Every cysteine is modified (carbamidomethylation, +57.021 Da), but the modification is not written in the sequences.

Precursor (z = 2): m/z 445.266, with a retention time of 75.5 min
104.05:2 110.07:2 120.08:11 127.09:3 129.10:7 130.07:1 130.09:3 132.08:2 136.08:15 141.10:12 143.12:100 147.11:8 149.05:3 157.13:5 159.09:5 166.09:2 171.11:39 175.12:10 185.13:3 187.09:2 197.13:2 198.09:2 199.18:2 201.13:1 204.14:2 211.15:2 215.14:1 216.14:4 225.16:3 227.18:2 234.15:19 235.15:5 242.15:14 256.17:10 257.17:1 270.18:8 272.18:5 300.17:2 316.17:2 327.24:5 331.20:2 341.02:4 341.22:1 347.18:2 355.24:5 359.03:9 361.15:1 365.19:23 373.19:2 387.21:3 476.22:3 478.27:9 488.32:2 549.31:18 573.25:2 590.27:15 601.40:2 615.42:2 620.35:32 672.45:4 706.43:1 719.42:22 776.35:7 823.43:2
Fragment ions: {"Imm-M": 104.05, "y_1-H2O": 129.10, "y_1-NH3": 130.09, "a_2": 143.12, "y_1": 147.11, "internal-AI-CO": 157.13, "b_2": 171.11, "internal-AI": 185.13, "y_2-H2O": 216.14, "y_2": 234.15, "internal-VAA": 242.15, "internal-AAI": 256.17, "b_3": 270.18, "internal-AIM": 316.17, "b_4": 341.22, "y_3-H2O": 347.18, "internal-IVAA": 355.24, "y_3": 365.19, "internal-AAIM": 387.21, "y_4": 478.27, "y_5": 549.31, "y_6": 620.35, "y_7": 719.42}
Putative peptide: GIVAAIMSK
Probability: 99%
Also possible: none found
Modifications: none | Elemental formula: C39H72N10O11S | Bond coverage: 7 of 8 | From protein: T-complex protein 1 subunit theta (791084, A1YM11) | Residues: 163-171 | Observed mass: 888.517 Da | Residues the ladder does not order: G1-I2

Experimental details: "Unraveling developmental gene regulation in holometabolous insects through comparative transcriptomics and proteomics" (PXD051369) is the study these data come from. Species: Bombyx mori. Conditions of this sample: material: whole animal; time: egg, freshly laid (white); stage: egg. The protein sample was treated with trypsin for digestion. Mass spectrometer: Orbitrap Exploris 480. Fragmentation method: HCD.